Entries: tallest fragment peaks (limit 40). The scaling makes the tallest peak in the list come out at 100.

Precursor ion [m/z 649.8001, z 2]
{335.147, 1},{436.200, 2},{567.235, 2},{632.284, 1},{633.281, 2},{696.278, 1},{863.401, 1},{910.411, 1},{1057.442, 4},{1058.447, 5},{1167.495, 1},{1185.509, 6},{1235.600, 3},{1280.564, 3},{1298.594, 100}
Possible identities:
  LQM[Oxidation]K[hydroxyisobutyryl]EMTC[Carbamidomethyl]R (90%)
Modifications: oxidation on M3, hydroxyisobutyrylation on K4 and carbamidomethylation on C8 | Molecular formula: C51H91N15O18S3 | Monoisotopic mass: 1297.5829 Da | Precursor error: +2.1 ppm | Backbone bonds with an ion: 7 of 8 | Organism: Mus musculus | Order not fixed by the main ion series: C8-R9
Fragment matches:
y2	335.147
y3	436.200
y4	567.235
y5	696.278
b6	863.401
y6	910.411
y7	1057.442
y7 iso1	1058.447
y8-H2O	1167.495
y8	1185.509
precursor	1298.594

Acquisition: Species of origin: Mus musculus. Experimental condition: material: kidney. Proteins were subjected to digestion with trypsin. The spectra were recorded on timsTOF Pro. The peak lists were processed by MaxQuant, which moves fragments of known charge to their 1+ m/z.